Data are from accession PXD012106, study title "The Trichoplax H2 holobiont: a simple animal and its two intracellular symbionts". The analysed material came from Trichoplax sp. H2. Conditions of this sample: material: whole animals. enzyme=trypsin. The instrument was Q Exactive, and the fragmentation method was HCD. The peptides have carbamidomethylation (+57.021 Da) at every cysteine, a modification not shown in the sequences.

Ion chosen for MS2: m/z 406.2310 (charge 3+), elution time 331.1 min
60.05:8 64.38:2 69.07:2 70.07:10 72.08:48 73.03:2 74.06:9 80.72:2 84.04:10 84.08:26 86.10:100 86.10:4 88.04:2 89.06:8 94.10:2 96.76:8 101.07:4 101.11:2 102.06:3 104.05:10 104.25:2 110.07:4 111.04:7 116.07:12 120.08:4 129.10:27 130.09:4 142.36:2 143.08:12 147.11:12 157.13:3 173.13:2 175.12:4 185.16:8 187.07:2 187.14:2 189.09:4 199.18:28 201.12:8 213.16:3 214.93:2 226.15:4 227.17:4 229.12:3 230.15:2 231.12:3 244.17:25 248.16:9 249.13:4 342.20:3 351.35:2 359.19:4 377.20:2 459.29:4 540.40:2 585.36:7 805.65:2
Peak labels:
mz,ion
147.11,y1 +K
74.06,y1++
244.17,y2 +P
459.29,y4 +SK
230.15,y4++
189.09,b2 +ST
129.10,y1-H2O
130.09,y1-NH3
226.15,y2-H2O
60.05,a1
185.16,internal LV-CO
201.12,internal VE-CO
213.16,internal LV
229.12,internal VE
342.20,internal LVE
70.07,P immonium
72.08,V immonium
84.04,E-H2O immonium
84.08,K-NH3 immonium
86.10,L/I immonium
101.11,K immonium
102.06,E immonium
Best candidate: STLVEEVSKPK, 90%
Modifications: none; Theoretical neutral mass: 1215.6711 Da; Mass error: +0.1 ppm; Intensity explained: 66%; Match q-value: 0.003; Protein: Acylamino-acid-releasing enzyme (TRIADDRAFT_24080, B3RUX4); Order taken from the database: S1-T2, L3-V7, S8-K9